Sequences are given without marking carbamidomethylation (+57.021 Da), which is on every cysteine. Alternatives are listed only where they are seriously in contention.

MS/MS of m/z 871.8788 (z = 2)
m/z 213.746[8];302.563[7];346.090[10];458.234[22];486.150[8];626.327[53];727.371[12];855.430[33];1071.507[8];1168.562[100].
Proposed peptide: ASDDDAPSEGATPAPEGR - 90%
Modifications: none
Formula: C69H107N21O32
Theoretical neutral mass: 1741.7391 Da
Intensity explained: 94%
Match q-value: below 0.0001
Observed mass: 1741.743 Da
Residues whose order the peaks leave open: A1-A6, S8-E9, G10-A11, P13-A14, P15-R18
Identified fragments:
y12 1168.562
y6 626.327
y9 855.430
y4 458.234
y7 727.371
DDD internal 346.090
y11 1071.507
b5-H2O 486.150

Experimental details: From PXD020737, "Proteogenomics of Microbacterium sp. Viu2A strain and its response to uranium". Sample source (organism): Microbacterium sp. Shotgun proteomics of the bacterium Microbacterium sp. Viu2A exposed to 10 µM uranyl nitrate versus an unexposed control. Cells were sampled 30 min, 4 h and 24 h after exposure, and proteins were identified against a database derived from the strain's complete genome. Sample conditions: strain: Viu2A. Cleavage enzyme: trypsin. Mass spectrometer: Q Exactive HF.